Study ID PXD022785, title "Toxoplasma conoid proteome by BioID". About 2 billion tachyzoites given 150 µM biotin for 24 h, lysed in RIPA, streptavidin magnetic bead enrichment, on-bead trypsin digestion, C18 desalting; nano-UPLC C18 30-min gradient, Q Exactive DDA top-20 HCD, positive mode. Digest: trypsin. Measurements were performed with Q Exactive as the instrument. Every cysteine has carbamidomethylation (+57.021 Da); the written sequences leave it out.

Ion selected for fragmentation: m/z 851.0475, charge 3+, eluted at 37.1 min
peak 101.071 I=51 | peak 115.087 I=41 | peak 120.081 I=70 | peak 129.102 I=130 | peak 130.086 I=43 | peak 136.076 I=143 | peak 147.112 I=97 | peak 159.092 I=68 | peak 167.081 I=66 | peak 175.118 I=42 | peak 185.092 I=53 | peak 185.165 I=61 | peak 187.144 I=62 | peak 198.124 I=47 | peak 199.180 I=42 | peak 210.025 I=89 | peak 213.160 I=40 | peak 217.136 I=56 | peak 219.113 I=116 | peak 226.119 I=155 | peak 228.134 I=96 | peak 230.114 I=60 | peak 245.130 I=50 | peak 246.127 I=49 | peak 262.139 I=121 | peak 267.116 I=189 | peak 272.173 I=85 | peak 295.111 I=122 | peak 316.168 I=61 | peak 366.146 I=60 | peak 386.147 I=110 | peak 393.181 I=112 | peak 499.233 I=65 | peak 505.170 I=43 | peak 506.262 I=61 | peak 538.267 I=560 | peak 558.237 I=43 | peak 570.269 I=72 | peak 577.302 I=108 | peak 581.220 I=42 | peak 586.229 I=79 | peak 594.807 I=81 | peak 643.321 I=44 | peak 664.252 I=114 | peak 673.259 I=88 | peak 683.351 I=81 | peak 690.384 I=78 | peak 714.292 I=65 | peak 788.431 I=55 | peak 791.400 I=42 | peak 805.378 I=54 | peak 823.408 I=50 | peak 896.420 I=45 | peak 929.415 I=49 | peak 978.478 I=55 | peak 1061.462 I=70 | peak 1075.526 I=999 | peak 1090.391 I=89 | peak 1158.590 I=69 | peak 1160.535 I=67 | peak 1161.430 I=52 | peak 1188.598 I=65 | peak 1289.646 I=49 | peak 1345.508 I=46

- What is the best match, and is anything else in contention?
  YMAGYQCTDATTLPQCIALMDK
Match confidence: confident

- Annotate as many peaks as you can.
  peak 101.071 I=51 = Q immonium | peak 115.087 I=41 = ? | peak 120.081 I=70 = ? | peak 129.102 I=130 = y(1)-H2O | peak 130.086 I=43 = y(1)-NH3 | peak 136.076 I=143 = Y immonium | peak 147.112 I=97 = y(1) | peak 159.092 I=68 = ? | peak 167.081 I=66 = ? | peak 175.118 I=42 = ? | peak 185.092 I=53 = ? | peak 185.165 I=61 = ? | peak 187.144 I=62 = ? | peak 198.124 I=47 = int PQ-CO | peak 199.180 I=42 = ? | peak 210.025 I=89 = ? | peak 213.160 I=40 = ? | peak 217.136 I=56 = int LM-CO | peak 219.113 I=116 = ? | peak 226.119 I=155 = int PQ | peak 228.134 I=96 = ? | peak 230.114 I=60 = ? | peak 245.130 I=50 = int LM | peak 246.127 I=49 = ? | peak 262.139 I=121 = y(2) | peak 267.116 I=189 = a(2) | peak 272.173 I=85 = ? | peak 295.111 I=122 = b(2) | peak 316.168 I=61 = int ALM | peak 366.146 I=60 = b(3) | peak 386.147 I=110 = int PQC | peak 393.181 I=112 = y(3) | peak 499.233 I=65 = int LPQC | peak 505.170 I=43 = int QCTD | peak 506.262 I=61 = y(4) | peak 538.267 I=560 = y(9) 2+ | peak 558.237 I=43 = a(5) | peak 570.269 I=72 = int PQCIA | peak 577.302 I=108 = y(5) | peak 581.220 I=42 = ? | peak 586.229 I=79 = b(5) | peak 594.807 I=81 = y(10) 2+ | peak 643.321 I=44 = ? | peak 664.252 I=114 = ? | peak 673.259 I=88 = ? | peak 683.351 I=81 = int PQCIAL | peak 690.384 I=78 = y(6) | peak 714.292 I=65 = b(6) | peak 788.431 I=55 = ? | peak 791.400 I=42 = ? | peak 805.378 I=54 = ? | peak 823.408 I=50 = ? | peak 896.420 I=45 = ? | peak 929.415 I=49 = ? | peak 978.478 I=55 = y(8) | peak 1061.462 I=70 = ? | peak 1075.526 I=999 = y(9) | peak 1090.391 I=89 = b(9) | peak 1158.590 I=69 = ? | peak 1160.535 I=67 = ? | peak 1161.430 I=52 = b(10) | peak 1188.598 I=65 = y(10) | peak 1289.646 I=49 = y(11) | peak 1345.508 I=46 = b(12)-H2O

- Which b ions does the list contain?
  b2, b3, b5, b6, b9 and b10.

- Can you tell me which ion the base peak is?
  m/z 1075.526 is y(9): the last 9 residues (PQCIALMDK), charge 1+.

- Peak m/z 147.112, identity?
  m/z 147.112 = y(1); the last residue (K), charge 1+.

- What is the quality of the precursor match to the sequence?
  That is an error of -2.2 ppm, since the calculated m/z is 851.0494.